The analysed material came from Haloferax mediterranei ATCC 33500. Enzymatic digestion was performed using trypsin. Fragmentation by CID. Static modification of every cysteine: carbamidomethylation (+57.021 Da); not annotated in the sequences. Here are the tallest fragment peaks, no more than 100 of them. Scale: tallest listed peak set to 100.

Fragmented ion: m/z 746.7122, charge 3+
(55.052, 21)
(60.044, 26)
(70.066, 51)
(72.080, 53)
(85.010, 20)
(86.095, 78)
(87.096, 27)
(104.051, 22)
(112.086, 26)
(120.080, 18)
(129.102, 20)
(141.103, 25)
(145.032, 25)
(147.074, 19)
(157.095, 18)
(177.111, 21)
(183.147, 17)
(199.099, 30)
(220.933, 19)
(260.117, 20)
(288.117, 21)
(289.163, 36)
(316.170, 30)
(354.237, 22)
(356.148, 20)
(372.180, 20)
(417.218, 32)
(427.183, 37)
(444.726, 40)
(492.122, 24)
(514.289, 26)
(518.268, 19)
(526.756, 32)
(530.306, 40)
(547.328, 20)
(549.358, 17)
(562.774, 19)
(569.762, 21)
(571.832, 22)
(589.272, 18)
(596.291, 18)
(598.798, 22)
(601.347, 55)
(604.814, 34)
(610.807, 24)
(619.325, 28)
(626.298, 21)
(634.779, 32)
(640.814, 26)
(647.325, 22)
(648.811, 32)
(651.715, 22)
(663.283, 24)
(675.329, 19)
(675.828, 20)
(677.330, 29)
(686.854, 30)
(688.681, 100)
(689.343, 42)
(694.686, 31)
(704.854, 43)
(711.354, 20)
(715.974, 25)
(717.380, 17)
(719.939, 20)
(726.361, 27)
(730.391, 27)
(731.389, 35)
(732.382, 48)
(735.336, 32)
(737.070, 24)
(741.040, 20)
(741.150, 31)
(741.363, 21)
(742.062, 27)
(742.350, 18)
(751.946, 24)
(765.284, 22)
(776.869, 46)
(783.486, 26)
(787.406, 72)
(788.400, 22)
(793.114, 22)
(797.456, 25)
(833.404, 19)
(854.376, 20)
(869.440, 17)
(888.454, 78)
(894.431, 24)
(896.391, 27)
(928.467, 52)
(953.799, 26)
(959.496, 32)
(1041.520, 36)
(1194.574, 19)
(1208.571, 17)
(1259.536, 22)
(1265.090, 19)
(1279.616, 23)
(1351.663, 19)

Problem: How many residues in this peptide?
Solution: It contains 20 residues.

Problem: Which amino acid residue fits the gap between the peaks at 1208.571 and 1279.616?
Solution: The separation is 71.045, consistent with alanine (A) at residue mass 71.037.

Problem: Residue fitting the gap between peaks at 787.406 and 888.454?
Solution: Gap 101.048: threonine (T), residue mass 101.048.

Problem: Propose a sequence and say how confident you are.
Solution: [Carbamyl]-LPEEAIHLFDAATGEALQNR
P(correct): 90%
Alternative assignments: -

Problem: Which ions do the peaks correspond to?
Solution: {"immonium P": 70.066, "immonium L/I": 86.095, "immonium R-NH3": 112.086, "immonium F": 120.080, "a1": 129.102, "b1": 157.095, "int TGE": 288.117, "y2": 289.163, "y3": 417.218, "int PEEA": 427.183, "y8^2+": 444.726, "y4": 530.306, "y5": 601.347, "b12^2+": 675.828, "b13^2+": 726.361, "y6": 730.391, "parent-NH3^3+": 741.040, "y7": 787.406, "b7": 833.404, "y8": 888.454, "y17^2+": 928.467, "y9": 959.496, "y19^2+": 1041.520, "b10": 1208.571, "b11": 1279.616}